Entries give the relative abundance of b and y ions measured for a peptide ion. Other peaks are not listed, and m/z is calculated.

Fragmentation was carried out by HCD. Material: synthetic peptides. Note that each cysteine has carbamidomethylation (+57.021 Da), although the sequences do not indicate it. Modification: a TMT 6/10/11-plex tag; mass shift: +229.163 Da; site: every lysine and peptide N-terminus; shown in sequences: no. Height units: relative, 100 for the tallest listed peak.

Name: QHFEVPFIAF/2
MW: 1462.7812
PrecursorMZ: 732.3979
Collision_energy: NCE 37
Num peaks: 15
166.086 13 y1
237.123 8 y2
350.207 1 y3
358.229 17 b1
435.737 79 b5++
484.264 31 b6++
495.288 40 b2
497.276 1 y4
557.798 5 b7++
594.329 2 y5
642.356 21 b3
771.399 100 b4
870.467 92 b5
967.520 4 b6
1114.588 12 b7

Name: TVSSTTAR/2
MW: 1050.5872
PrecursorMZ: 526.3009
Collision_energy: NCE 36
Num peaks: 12
175.119 100 y1
246.156 11 y2
331.218 28 b1
347.204 5 y3
430.286 21 b2
535.283 4 y5
604.350 20 b4
622.315 25 y6
705.398 34 b5
721.384 36 y7
806.446 40 b6
877.483 31 b7

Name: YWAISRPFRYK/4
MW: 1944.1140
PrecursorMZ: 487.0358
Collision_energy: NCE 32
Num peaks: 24
270.173 2 y2++
313.859 4 y5+++
365.892 2 y6+++
376.276 32 y1
393.234 21 b1
394.903 6 y7+++
421.758 2 y4++
432.598 2 y8+++
456.277 4 y9+++
469.601 42 b9+++
470.284 72 y5++
503.787 19 b6++
518.303 17 y10+++
523.956 8 b10+++
539.339 26 y2
579.313 43 b2
591.851 6 y7++
625.848 6 b8++
648.393 4 y8++
650.350 100 b3
683.911 6 y9++
763.434 11 b4
776.951 6 y10++
850.466 4 b5